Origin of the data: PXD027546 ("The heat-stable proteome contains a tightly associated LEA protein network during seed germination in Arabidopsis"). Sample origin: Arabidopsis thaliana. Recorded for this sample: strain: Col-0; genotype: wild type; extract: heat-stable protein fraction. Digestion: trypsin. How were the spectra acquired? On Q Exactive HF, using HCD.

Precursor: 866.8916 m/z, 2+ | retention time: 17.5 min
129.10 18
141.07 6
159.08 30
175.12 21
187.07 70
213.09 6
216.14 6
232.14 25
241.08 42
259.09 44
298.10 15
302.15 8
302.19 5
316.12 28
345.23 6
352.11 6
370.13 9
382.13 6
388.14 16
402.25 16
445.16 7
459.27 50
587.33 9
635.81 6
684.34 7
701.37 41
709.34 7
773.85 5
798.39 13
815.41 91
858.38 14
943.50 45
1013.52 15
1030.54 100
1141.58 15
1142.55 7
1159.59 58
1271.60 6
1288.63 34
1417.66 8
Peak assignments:
m/z 159.08: a2
m/z 175.12: y1
m/z 187.07: b2
m/z 216.14: internal-SK
m/z 232.14: y2
m/z 241.08: internal-EE-H2O
m/z 259.09: internal-EE
m/z 298.10: b3-H2O
m/z 316.12: b3
m/z 345.23: y3
m/z 370.13: internal-EEE-H2O
m/z 388.14: internal-EEE
m/z 402.25: y4
m/z 445.16: b4
m/z 459.27: y5
m/z 587.33: y6
m/z 635.81: y12-H2O(2+)
m/z 684.34: y7-NH3
m/z 701.37: y7
m/z 709.34: y13(2+)
m/z 798.39: y8-NH3
m/z 815.41: y8
m/z 858.38: p-NH3(2+)
m/z 943.50: y9
m/z 1013.52: y10-NH3
m/z 1030.54: y10
m/z 1141.58: y11-H2O
m/z 1142.55: y11-NH3
m/z 1159.59: y11
m/z 1271.60: y12-NH3
m/z 1288.63: y12
m/z 1417.66: y13
Top hit: GEEEEESKNNQGGIGR (0.99)
Monoisotopic mass: 1731.7660 Da
Precursor mass error: +1.5 ppm
Share of listed intensity explained: 94%
Cleavages seen: 14 of 15
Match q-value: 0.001